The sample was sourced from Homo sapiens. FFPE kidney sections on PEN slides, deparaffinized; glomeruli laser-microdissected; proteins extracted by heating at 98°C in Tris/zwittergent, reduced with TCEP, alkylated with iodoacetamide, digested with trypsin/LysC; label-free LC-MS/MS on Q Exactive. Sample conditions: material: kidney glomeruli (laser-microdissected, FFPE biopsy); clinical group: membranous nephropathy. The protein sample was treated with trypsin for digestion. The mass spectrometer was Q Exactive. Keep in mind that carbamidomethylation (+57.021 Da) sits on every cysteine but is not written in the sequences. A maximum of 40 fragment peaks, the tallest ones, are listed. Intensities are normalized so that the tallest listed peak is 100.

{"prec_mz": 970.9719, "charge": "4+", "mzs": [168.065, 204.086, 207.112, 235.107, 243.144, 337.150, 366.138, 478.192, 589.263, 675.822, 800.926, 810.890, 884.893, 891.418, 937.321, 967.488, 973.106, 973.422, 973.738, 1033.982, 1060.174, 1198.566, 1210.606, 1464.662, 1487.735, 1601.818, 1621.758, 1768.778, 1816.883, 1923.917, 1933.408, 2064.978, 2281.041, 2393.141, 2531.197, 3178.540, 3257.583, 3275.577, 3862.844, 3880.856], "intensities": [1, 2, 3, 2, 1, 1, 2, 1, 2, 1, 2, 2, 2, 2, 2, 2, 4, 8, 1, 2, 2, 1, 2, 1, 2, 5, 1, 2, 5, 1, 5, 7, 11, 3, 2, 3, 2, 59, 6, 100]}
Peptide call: SFENKPPAHIAASHLSEPAKPAHSQNQSNFSSYSSK
Posterior probability: 90%
Modifications: none; Molecular formula: C169H254N50O56; Mass error: +0.5 ppm; Bonds covered: 9 of 35; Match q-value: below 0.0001; Protein match: Tight junction protein 1 (TJP1, Q07157); Residues: 1366-1401
Assigned peaks:
a2 207.112
b2 235.107
int NK 243.144
b4 478.192
b5-NH3 589.263
b15(2+) 800.926
y16(2+) 884.893
y30(3+) 1060.174
b14 1487.735
y16 1768.778
b17 1816.883
y19 2064.978
y21 2281.041
y23 2531.197
y30 3178.540
y31-H2O 3257.583
y31 3275.577
prec 3880.856